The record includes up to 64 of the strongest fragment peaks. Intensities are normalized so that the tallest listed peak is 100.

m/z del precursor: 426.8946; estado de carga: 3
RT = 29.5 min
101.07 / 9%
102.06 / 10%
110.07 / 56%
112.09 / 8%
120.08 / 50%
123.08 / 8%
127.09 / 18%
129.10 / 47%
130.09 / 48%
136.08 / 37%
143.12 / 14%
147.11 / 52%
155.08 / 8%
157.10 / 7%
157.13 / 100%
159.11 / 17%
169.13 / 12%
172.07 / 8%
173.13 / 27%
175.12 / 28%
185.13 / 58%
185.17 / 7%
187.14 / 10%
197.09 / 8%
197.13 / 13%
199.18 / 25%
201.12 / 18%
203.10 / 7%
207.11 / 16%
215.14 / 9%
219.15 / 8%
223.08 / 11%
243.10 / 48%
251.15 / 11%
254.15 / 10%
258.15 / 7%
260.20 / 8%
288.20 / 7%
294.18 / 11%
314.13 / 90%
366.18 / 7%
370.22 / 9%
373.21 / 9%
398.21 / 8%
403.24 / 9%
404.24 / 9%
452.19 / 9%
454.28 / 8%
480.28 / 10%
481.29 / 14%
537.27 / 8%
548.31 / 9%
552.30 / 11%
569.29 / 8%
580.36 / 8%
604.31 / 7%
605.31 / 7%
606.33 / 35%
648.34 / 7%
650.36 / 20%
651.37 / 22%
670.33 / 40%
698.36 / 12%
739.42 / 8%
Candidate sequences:
* HQADM[Oxidation]LLHGIK (prob. 0.70)
* LNTGDKLNEFK (prob. 0.05)
Measured neutral mass: 1277.662 Da
Fragment annotation (best match):
101.07  imm. Q
110.07  imm. H
129.10  y_1-H2O
130.09  y_1-NH3
147.11  y_1
159.11  y_3++
260.20  y_2
452.19  b_4
454.28  y_4

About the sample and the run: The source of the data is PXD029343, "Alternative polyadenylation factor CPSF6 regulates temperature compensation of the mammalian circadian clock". The sample was obtained from Homo sapiens. Sample details: strain: U-2 OS; material: cells. Protein digestion was performed with trypsin. Instrument: Q Exactive HF, HCD.